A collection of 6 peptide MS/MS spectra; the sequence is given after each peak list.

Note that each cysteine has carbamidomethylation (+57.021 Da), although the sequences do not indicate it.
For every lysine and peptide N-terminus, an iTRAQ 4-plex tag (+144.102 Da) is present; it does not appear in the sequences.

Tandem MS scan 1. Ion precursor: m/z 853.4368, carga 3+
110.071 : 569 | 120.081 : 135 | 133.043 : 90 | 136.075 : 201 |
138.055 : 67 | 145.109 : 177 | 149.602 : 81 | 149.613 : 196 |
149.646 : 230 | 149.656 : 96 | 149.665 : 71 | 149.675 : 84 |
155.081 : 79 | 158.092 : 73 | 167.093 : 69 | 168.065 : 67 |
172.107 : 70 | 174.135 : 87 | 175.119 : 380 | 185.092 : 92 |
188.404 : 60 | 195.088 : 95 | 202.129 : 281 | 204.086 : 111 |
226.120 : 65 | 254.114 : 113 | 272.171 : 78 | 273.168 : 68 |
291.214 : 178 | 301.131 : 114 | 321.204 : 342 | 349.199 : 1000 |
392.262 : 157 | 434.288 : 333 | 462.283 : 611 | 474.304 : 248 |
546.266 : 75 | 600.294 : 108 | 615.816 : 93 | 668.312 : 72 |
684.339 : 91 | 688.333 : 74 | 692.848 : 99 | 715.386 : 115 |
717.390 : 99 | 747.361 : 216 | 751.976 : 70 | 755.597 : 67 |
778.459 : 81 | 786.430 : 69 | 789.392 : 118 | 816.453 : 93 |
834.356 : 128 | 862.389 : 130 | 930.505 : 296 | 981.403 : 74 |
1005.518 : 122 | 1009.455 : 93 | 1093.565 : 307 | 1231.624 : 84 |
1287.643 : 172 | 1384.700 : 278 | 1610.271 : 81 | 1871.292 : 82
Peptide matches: {"GFIPSSASGGPAPGHYNVNESLVR selected as M+1": 0.99}
Formula: C110[13C]3H173N32[15N]O35
Peaks accounted for:
110.071 : 569 <immonium H> | 120.081 : 135 <immonium F> | 133.043 : 90 <none> | 136.075 : 201 <immonium Y> |
138.055 : 67 <none> | 145.109 : 177 <whole tag> | 149.602 : 81 <none> | 149.613 : 196 <none> |
149.646 : 230 <none> | 149.656 : 96 <none> | 149.665 : 71 <none> | 149.675 : 84 <none> |
155.081 : 79 <internal GP> | 158.092 : 73 <y1-NH3> | 167.093 : 69 <internal GH-CO> | 168.065 : 67 <none> |
172.107 : 70 <none> | 174.135 : 87 <a1> | 175.119 : 380 <y1> | 185.092 : 92 <internal PS> |
188.404 : 60 <none> | 195.088 : 95 <internal GH> | 202.129 : 281 <b1> | 204.086 : 111 <none> |
226.120 : 65 <internal GPA> | 254.114 : 113 <none> | 272.171 : 78 <none> | 273.168 : 68 <none> |
291.214 : 178 <none> | 301.131 : 114 <internal HY> | 321.204 : 342 <a2> | 349.199 : 1000 <b2> |
392.262 : 157 <none> | 434.288 : 333 <a3> | 462.283 : 611 <b3> | 474.304 : 248 <y4> |
546.266 : 75 <none> | 600.294 : 108 <none> | 615.816 : 93 <y10(2+)> | 668.312 : 72 <internal PGHYNV> |
684.339 : 91 <y12-NH3(2+)> | 688.333 : 74 <none> | 692.848 : 99 <y12(2+)> | 715.386 : 115 <b6-H2O> |
717.390 : 99 <y6> | 747.361 : 216 <none> | 751.976 : 70 <none> | 755.597 : 67 <none> |
778.459 : 81 <none> | 786.430 : 69 <b7-H2O> | 789.392 : 118 <none> | 816.453 : 93 <y7> |
834.356 : 128 <none> | 862.389 : 130 <none> | 930.505 : 296 <y8> | 981.403 : 74 <none> |
1005.518 : 122 <b10> | 1009.455 : 93 <none> | 1093.565 : 307 <y9> | 1231.624 : 84 <none> |
1287.643 : 172 <y11> | 1384.700 : 278 <y12> | 1610.271 : 81 <none> | 1871.292 : 82 <none>

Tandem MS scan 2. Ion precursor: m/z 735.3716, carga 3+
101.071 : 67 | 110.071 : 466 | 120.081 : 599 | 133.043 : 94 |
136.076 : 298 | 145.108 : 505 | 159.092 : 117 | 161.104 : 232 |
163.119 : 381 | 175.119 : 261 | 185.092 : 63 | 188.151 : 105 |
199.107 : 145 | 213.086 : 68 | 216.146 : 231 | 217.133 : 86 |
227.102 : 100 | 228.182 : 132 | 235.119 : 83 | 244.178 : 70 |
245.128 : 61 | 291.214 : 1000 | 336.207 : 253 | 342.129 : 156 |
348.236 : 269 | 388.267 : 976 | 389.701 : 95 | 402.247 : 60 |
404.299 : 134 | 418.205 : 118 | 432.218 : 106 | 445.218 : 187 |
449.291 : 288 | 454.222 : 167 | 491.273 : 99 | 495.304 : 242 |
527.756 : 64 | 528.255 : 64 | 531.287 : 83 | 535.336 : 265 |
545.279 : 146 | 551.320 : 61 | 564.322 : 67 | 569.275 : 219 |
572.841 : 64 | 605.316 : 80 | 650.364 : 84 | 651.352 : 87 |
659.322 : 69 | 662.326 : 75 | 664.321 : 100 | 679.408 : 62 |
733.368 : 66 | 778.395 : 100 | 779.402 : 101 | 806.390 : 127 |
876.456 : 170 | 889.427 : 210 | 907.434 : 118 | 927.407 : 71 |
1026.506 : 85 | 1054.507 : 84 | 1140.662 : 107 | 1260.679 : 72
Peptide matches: {"REDGGFTFTATPEDFPK selected as M+1": 0.99}
Formula: C94[13C]6H147N23[15N]2O31
Peaks accounted for:
101.071 : 67 <none> | 110.071 : 466 <none> | 120.081 : 599 <immonium F> | 133.043 : 94 <none> |
136.076 : 298 <none> | 145.108 : 505 <whole tag> | 159.092 : 117 <none> | 161.104 : 232 <none> |
163.119 : 381 <none> | 175.119 : 261 <none> | 185.092 : 63 <none> | 188.151 : 105 <none> |
199.107 : 145 <internal TP> | 213.086 : 68 <none> | 216.146 : 231 <none> | 217.133 : 86 <internal FP-CO> |
227.102 : 100 <internal PE> | 228.182 : 132 <none> | 235.119 : 83 <none> | 244.178 : 70 <none> |
245.128 : 61 <internal FP> | 291.214 : 1000 <y1> | 336.207 : 253 <none> | 342.129 : 156 <internal PED> |
348.236 : 269 <none> | 388.267 : 976 <y2> | 389.701 : 95 <none> | 402.247 : 60 <none> |
404.299 : 134 <none> | 418.205 : 118 <none> | 432.218 : 106 <none> | 445.218 : 187 <b7-H2O(2+)> |
449.291 : 288 <none> | 454.222 : 167 <b7(2+)> | 491.273 : 99 <none> | 495.304 : 242 <none> |
527.756 : 64 <b8(2+)> | 528.255 : 64 <b3-NH3> | 531.287 : 83 <none> | 535.336 : 265 <y3> |
545.279 : 146 <b3> | 551.320 : 61 <none> | 564.322 : 67 <none> | 569.275 : 219 <b9-H2O(2+)> |
572.841 : 64 <none> | 605.316 : 80 <none> | 650.364 : 84 <y4> | 651.352 : 87 <none> |
659.322 : 69 <b5> | 662.326 : 75 <none> | 664.321 : 100 <b11(2+)> | 679.408 : 62 <none> |
733.368 : 66 <none> | 778.395 : 100 <a6> | 779.402 : 101 <y5> | 806.390 : 127 <b6> |
876.456 : 170 <y6> | 889.427 : 210 <b7-H2O> | 907.434 : 118 <b7> | 927.407 : 71 <none> |
1026.506 : 85 <a8> | 1054.507 : 84 <b8> | 1140.662 : 107 <none> | 1260.679 : 72 <none>

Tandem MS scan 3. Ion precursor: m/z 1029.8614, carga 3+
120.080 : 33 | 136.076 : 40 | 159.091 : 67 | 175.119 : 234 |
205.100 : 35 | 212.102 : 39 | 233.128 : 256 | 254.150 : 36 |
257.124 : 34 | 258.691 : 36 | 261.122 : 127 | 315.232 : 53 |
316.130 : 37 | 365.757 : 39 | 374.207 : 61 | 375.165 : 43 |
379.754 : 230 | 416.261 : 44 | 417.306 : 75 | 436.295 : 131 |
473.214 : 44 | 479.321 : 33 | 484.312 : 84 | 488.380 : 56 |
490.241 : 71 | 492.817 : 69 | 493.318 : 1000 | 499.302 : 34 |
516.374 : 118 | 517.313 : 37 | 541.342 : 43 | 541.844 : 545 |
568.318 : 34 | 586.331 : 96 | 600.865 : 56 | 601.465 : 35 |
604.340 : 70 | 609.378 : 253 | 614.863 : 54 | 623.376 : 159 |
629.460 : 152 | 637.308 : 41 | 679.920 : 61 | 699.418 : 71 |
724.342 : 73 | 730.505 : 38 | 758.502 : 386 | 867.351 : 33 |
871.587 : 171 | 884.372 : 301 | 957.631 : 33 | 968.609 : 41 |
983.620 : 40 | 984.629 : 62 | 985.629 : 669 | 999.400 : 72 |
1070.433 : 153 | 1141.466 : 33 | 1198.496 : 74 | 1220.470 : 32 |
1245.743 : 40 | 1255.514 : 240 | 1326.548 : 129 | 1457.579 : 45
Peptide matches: {"KVIEINPYLLGTMAGGAADCSFWER selected as M+1": 0.99}
Formula: C133[13C]6H216N34[15N]2O39S2
Peaks accounted for:
120.080 : 33 <immonium F> | 136.076 : 40 <immonium Y> | 159.091 : 67 <immonium W> | 175.119 : 234 <y1> |
205.100 : 35 <none> | 212.102 : 39 <internal NP> | 233.128 : 256 <internal PY-CO> | 254.150 : 36 <none> |
257.124 : 34 <internal AGGA> | 258.691 : 36 <b2(2+)> | 261.122 : 127 <internal PY> | 315.232 : 53 <b3(2+)> |
316.130 : 37 <internal WE> | 365.757 : 39 <none> | 374.207 : 61 <internal PYL> | 375.165 : 43 <internal NPY> |
379.754 : 230 <b4(2+)> | 416.261 : 44 <none> | 417.306 : 75 <b1> | 436.295 : 131 <b5(2+)> |
473.214 : 44 <y3-NH3> | 479.321 : 33 <none> | 484.312 : 84 <b6-H2O(2+)> | 488.380 : 56 <a2> |
490.241 : 71 <y3> | 492.817 : 69 <none> | 493.318 : 1000 <b6(2+)> | 499.302 : 34 <none> |
516.374 : 118 <b2> | 517.313 : 37 <none> | 541.342 : 43 <none> | 541.844 : 545 <b7(2+)> |
568.318 : 34 <none> | 586.331 : 96 <none> | 600.865 : 56 <none> | 601.465 : 35 <a3> |
604.340 : 70 <none> | 609.378 : 253 <none> | 614.863 : 54 <b8-NH3(2+)> | 623.376 : 159 <b8(2+)> |
629.460 : 152 <b3> | 637.308 : 41 <y4> | 679.920 : 61 <b9(2+)> | 699.418 : 71 <none> |
724.342 : 73 <y5> | 730.505 : 38 <a4> | 758.502 : 386 <b4> | 867.351 : 33 <y6-NH3> |
871.587 : 171 <b5> | 884.372 : 301 <y6> | 957.631 : 33 <a6> | 968.609 : 41 <b6-NH3> |
983.620 : 40 <none> | 984.629 : 62 <none> | 985.629 : 669 <b6> | 999.400 : 72 <y7> |
1070.433 : 153 <y8> | 1141.466 : 33 <y9> | 1198.496 : 74 <y10> | 1220.470 : 32 <none> |
1245.743 : 40 <b8> | 1255.514 : 240 <y11> | 1326.548 : 129 <y12> | 1457.579 : 45 <none>

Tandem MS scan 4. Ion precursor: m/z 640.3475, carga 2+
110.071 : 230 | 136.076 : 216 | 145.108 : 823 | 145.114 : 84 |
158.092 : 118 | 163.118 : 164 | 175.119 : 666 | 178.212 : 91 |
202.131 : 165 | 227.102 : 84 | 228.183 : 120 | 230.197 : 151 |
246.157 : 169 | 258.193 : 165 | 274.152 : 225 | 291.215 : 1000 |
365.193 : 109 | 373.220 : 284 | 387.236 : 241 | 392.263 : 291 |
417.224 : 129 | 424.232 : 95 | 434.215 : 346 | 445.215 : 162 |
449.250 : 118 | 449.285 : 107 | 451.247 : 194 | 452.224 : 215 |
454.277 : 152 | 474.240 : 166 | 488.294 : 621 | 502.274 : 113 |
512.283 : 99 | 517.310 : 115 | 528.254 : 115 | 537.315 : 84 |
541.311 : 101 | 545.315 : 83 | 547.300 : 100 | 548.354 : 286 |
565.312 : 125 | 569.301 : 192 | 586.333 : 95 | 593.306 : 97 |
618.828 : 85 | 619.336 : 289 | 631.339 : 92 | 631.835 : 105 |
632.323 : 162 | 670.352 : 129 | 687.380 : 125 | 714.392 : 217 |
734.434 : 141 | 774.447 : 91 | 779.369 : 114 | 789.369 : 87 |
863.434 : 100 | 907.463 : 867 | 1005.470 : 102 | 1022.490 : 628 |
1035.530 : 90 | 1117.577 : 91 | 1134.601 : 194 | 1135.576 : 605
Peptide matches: {"GNETWGVTK": 0.99}
Formula: C51[13C]6H90N14[15N]2O17; Termini: one end was not made by the enzyme
Peaks accounted for:
110.071 : 230 <none> | 136.076 : 216 <none> | 145.108 : 823 <whole tag> | 145.114 : 84 <none> |
158.092 : 118 <none> | 163.118 : 164 <none> | 175.119 : 666 <none> | 178.212 : 91 <none> |
202.131 : 165 <b1> | 227.102 : 84 <none> | 228.183 : 120 <none> | 230.197 : 151 <none> |
246.157 : 169 <none> | 258.193 : 165 <none> | 274.152 : 225 <none> | 291.215 : 1000 <y1> |
365.193 : 109 <none> | 373.220 : 284 <none> | 387.236 : 241 <none> | 392.263 : 291 <y2> |
417.224 : 129 <a3> | 424.232 : 95 <none> | 434.215 : 346 <none> | 445.215 : 162 <b3> |
449.250 : 118 <none> | 449.285 : 107 <none> | 451.247 : 194 <none> | 452.224 : 215 <none> |
454.277 : 152 <none> | 474.240 : 166 <none> | 488.294 : 621 <none> | 502.274 : 113 <none> |
512.283 : 99 <none> | 517.310 : 115 <none> | 528.254 : 115 <b4-H2O> | 537.315 : 84 <none> |
541.311 : 101 <none> | 545.315 : 83 <none> | 547.300 : 100 <none> | 548.354 : 286 <y4> |
565.312 : 125 <none> | 569.301 : 192 <none> | 586.333 : 95 <none> | 593.306 : 97 <none> |
618.828 : 85 <none> | 619.336 : 289 <none> | 631.339 : 92 <prec-H2O(2+)> | 631.835 : 105 <prec-NH3(2+)> |
632.323 : 162 <none> | 670.352 : 129 <none> | 687.380 : 125 <none> | 714.392 : 217 <none> |
734.434 : 141 <y5> | 774.447 : 91 <none> | 779.369 : 114 <none> | 789.369 : 87 <b6> |
863.434 : 100 <none> | 907.463 : 867 <none> | 1005.470 : 102 <none> | 1022.490 : 628 <none> |
1035.530 : 90 <none> | 1117.577 : 91 <none> | 1134.601 : 194 <none> | 1135.576 : 605 <none>

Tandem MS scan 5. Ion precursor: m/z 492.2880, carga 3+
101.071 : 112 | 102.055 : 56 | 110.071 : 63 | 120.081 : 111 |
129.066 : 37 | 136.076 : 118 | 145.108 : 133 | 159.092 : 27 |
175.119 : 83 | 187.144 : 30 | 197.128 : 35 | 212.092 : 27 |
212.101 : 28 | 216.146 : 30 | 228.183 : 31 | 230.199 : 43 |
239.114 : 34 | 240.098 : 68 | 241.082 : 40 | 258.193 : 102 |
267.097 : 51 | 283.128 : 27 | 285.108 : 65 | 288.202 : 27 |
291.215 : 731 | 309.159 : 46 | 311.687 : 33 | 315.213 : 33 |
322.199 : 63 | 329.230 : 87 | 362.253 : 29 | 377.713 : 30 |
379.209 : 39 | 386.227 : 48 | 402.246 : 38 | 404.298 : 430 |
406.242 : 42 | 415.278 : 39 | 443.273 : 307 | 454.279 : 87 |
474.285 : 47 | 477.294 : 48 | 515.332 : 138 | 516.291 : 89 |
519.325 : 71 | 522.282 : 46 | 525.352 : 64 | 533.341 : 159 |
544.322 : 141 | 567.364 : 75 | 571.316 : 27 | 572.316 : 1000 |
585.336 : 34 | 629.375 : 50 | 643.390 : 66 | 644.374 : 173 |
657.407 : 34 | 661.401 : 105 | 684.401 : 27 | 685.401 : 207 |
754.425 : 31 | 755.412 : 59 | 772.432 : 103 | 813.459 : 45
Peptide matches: {"LANELQQELK selected as M+1": 0.99}
Formula: C59[13C]6H112N16[15N]2O20
Peaks accounted for:
101.071 : 112 <immonium Q> | 102.055 : 56 <immonium E> | 110.071 : 63 <none> | 120.081 : 111 <none> |
129.066 : 37 <none> | 136.076 : 118 <none> | 145.108 : 133 <whole tag> | 159.092 : 27 <none> |
175.119 : 83 <none> | 187.144 : 30 <none> | 197.128 : 35 <none> | 212.092 : 27 <none> |
212.101 : 28 <none> | 216.146 : 30 <none> | 228.183 : 31 <none> | 230.199 : 43 <a1> |
239.114 : 34 <none> | 240.098 : 68 <none> | 241.082 : 40 <none> | 258.193 : 102 <b1> |
267.097 : 51 <none> | 283.128 : 27 <none> | 285.108 : 65 <none> | 288.202 : 27 <none> |
291.215 : 731 <y1> | 309.159 : 46 <none> | 311.687 : 33 <none> | 315.213 : 33 <none> |
322.199 : 63 <y4-H2O(2+)> | 329.230 : 87 <b2> | 362.253 : 29 <none> | 377.713 : 30 <none> |
379.209 : 39 <none> | 386.227 : 48 <y5-H2O(2+)> | 402.246 : 38 <none> | 404.298 : 430 <y2> |
406.242 : 42 <none> | 415.278 : 39 <a3> | 443.273 : 307 <b3> | 454.279 : 87 <none> |
474.285 : 47 <none> | 477.294 : 48 <none> | 515.332 : 138 <y3-H2O> | 516.291 : 89 <y7(2+)> |
519.325 : 71 <none> | 522.282 : 46 <none> | 525.352 : 64 <none> | 533.341 : 159 <y3> |
544.322 : 141 <a4> | 567.364 : 75 <none> | 571.316 : 27 <none> | 572.316 : 1000 <b4> |
585.336 : 34 <none> | 629.375 : 50 <none> | 643.390 : 66 <y4-H2O> | 644.374 : 173 <y4-NH3> |
657.407 : 34 <a5> | 661.401 : 105 <y4> | 684.401 : 27 <none> | 685.401 : 207 <b5> |
754.425 : 31 <none> | 755.412 : 59 <none> | 772.432 : 103 <y5-NH3> | 813.459 : 45 <b6>

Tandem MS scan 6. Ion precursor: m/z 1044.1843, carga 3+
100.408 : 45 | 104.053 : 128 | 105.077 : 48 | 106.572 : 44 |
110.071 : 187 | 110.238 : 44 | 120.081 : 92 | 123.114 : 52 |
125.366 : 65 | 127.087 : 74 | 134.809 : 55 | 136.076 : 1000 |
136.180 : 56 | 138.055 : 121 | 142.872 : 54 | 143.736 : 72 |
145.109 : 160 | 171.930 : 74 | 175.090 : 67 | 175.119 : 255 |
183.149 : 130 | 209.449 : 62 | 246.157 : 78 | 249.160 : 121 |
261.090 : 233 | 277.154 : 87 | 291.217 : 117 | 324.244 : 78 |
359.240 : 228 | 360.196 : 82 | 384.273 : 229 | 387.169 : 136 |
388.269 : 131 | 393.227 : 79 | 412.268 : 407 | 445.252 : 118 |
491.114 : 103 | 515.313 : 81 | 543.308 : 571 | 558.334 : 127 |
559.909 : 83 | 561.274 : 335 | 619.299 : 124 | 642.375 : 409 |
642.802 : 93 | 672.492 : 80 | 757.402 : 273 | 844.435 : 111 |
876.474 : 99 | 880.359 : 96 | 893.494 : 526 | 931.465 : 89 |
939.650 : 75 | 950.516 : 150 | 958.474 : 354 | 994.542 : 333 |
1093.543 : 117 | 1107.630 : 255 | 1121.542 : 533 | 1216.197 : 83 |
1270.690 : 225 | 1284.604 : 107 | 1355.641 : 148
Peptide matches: {"GPIMVN[Deamidated]SNYYAMEMLYITPTHIQAAR selected as M+1": 0.90}
Formula: C137[13C]3H217N34[15N]O40S3
Peaks accounted for:
100.408 : 45 <none> | 104.053 : 128 <immonium M> | 105.077 : 48 <none> | 106.572 : 44 <none> |
110.071 : 187 <immonium H> | 110.238 : 44 <none> | 120.081 : 92 <none> | 123.114 : 52 <none> |
125.366 : 65 <none> | 127.087 : 74 <none> | 134.809 : 55 <none> | 136.076 : 1000 <immonium Y> |
136.180 : 56 <none> | 138.055 : 121 <none> | 142.872 : 54 <none> | 143.736 : 72 <none> |
145.109 : 160 <whole tag> | 171.930 : 74 <none> | 175.090 : 67 <none> | 175.119 : 255 <y1> |
183.149 : 130 <none> | 209.449 : 62 <none> | 246.157 : 78 <y2> | 249.160 : 121 <internal LY-CO> |
261.090 : 233 <internal ME> | 277.154 : 87 <internal LY> | 291.217 : 117 <none> | 324.244 : 78 <none> |
359.240 : 228 <none> | 360.196 : 82 <none> | 384.273 : 229 <a3> | 387.169 : 136 <none> |
388.269 : 131 <none> | 393.227 : 79 <none> | 412.268 : 407 <b3> | 445.252 : 118 <y4> |
491.114 : 103 <none> | 515.313 : 81 <a4> | 543.308 : 571 <b4> | 558.334 : 127 <y5> |
559.909 : 83 <none> | 561.274 : 335 <none> | 619.299 : 124 <none> | 642.375 : 409 <b5> |
642.802 : 93 <none> | 672.492 : 80 <none> | 757.402 : 273 <b6> | 844.435 : 111 <b7> |
876.474 : 99 <y8-NH3> | 880.359 : 96 <none> | 893.494 : 526 <y8> | 931.465 : 89 <none> |
939.650 : 75 <none> | 950.516 : 150 <none> | 958.474 : 354 <b8> | 994.542 : 333 <y9> |
1093.543 : 117 <a9> | 1107.630 : 255 <y10> | 1121.542 : 533 <b9> | 1216.197 : 83 <none> |
1270.690 : 225 <y11> | 1284.604 : 107 <b10> | 1355.641 : 148 <b11>

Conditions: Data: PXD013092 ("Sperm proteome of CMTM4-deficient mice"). Sample species: Mus musculus. Experimental condition: material: sperm; itraq mix: Cmtm4 knockout and wild type. Proteolytic enzyme: trypsin. Instrument: Q Exactive.